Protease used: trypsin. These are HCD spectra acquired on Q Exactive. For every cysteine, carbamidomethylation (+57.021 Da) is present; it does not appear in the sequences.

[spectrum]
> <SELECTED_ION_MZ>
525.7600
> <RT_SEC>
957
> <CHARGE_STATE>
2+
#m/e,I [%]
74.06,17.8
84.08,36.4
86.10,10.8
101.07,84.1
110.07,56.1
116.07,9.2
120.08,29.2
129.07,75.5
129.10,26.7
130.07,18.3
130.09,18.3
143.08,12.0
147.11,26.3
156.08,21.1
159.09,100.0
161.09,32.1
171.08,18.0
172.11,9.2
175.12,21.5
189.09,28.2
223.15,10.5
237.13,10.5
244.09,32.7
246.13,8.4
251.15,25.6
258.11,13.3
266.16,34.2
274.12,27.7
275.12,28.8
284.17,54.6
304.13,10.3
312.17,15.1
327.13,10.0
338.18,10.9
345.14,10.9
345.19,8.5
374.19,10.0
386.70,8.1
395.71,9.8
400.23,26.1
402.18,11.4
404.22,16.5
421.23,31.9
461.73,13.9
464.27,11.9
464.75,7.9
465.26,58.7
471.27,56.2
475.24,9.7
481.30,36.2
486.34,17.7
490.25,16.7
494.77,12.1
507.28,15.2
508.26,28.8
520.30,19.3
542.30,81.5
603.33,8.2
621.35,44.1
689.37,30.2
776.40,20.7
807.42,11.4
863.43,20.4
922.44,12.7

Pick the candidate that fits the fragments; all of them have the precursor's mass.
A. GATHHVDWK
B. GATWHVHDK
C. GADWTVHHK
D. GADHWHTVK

The answer is GADWTVHHK, option C. In terms of matched b and y ions, the counts are 4 for A, 4 for B, 11 for C and 7 for D.

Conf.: 99%
Marked peaks: y1 +K = 147.11; y2 +H = 284.17; y3 +H = 421.23; y4 +V = 520.30; y5 +T = 621.35; y6 +W = 807.42; y6^2+ = 404.22; y7 +D = 922.44; y7^2+ = 461.73; b2 +GA = 129.07; b3 +D = 244.09; y1-H2O = 129.10; y1-NH3 = 130.09; y2-H2O = 266.16; y5-H2O = 603.33; y6-NH3^2+ = 395.71; a2 = 101.07; internal TVH = 338.18; internal VHH = 374.19; internal TVHH = 475.24; imm. T = 74.06; imm. K-NH3 = 84.08; imm. H = 110.07; imm. W = 159.09